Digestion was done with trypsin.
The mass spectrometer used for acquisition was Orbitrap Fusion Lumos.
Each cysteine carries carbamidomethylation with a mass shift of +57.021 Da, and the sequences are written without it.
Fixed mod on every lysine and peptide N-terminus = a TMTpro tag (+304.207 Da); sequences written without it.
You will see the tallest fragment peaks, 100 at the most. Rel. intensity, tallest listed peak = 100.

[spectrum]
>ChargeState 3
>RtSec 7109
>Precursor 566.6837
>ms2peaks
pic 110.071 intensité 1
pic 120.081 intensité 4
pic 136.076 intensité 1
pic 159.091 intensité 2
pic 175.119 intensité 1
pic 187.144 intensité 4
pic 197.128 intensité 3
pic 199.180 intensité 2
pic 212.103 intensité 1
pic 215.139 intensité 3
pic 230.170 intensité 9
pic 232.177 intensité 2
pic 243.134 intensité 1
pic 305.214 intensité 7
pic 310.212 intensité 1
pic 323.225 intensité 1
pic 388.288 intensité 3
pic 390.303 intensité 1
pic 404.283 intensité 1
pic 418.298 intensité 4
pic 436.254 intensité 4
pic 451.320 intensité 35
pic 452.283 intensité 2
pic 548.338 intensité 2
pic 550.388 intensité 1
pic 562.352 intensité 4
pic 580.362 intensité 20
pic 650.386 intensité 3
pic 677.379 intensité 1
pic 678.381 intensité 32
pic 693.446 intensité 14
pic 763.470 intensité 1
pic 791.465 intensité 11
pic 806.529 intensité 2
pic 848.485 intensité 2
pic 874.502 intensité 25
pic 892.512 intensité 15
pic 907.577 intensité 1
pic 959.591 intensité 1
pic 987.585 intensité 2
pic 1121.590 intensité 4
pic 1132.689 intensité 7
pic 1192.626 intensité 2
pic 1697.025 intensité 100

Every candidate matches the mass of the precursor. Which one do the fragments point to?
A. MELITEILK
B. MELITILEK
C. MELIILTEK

Option B: MELITILEK.

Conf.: 99%
Explained peaks: 451.32 (y1); 678.38 (b3); 874.50 (b5-18); 580.36 (y2); 892.51 (b5); 693.45 (y3); 791.47 (b4); 305.21 (whole tag); 562.35 (y2-18); 436.25 (b1); 187.14 (internal IT-28); 650.39 (a3); 215.14 (internal IT); 197.13 (internal IT-18); 806.53 (y4); 987.59 (b6-18); 907.58 (y5); 243.13 (internal EL); 763.47 (a4)